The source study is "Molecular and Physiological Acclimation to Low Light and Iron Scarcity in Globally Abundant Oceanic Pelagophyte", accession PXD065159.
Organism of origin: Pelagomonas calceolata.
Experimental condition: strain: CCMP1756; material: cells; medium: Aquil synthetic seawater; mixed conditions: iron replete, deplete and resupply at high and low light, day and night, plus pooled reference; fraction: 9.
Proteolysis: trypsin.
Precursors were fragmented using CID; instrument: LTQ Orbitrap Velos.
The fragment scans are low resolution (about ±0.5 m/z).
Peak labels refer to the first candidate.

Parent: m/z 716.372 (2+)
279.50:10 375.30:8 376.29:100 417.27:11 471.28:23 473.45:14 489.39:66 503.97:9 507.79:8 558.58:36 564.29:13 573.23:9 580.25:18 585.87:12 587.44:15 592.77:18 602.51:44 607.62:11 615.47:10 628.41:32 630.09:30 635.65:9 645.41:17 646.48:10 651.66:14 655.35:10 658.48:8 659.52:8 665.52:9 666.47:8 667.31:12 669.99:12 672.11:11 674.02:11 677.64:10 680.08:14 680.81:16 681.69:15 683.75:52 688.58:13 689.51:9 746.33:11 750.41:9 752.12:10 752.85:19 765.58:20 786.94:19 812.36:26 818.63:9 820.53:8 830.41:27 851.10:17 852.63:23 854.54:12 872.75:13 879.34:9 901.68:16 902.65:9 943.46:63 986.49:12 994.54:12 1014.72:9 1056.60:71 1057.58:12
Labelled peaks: 376.29 y1 | 489.39 y2 | 602.51 y3 | 765.58 y4 | 852.63 y5 | 630.09 y8^2 | 417.27 b3 | 580.25 b4 | 667.31 b5 | 830.41 b6 | 943.46 b7 | 1056.60 b8 | 812.36 b6-18 | 1057.58 b8 M+1
Plausible peptides:
1. (+42.01)-MQDYSYLLK(+229.16), probability 0.99
Explained intensity: 43%
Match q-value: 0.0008
Protein's organism: Pelagomonas calceolata
Residues the ladder does not order: Q2-D3